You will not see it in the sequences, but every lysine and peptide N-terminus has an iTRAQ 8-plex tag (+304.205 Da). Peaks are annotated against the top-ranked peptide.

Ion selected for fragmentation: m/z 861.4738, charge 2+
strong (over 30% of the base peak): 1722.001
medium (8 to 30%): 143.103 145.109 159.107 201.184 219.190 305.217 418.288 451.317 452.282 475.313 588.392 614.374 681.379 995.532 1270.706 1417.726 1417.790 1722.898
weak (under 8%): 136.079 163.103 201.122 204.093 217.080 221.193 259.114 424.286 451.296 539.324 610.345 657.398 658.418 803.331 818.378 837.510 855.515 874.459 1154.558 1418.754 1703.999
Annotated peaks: 451.317 = y1, 614.374 = y2, 855.515 = y4, 1270.706 = y8, 452.282 = b1, 610.345 = b3, 681.379 = b4, 995.532 = b6, 837.510 = y4-H2O, 424.286 = a1
Peptide matches:
1. FSAAWQLYK (0.99)
Modified residues: only the fixed ones
Matched intensity: 21%
Bond coverage: 7 of 8
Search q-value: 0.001
Measured neutral mass: 1720.933 Da

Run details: organism=Arachis hypogaea. Conditions of this sample: run type: fraction series; material: shell; extract: high-pH reversed-phase peptide fraction; itraq channels: mixed treatment conditions. Protease: trypsin. Instrument | TripleTOF 5600.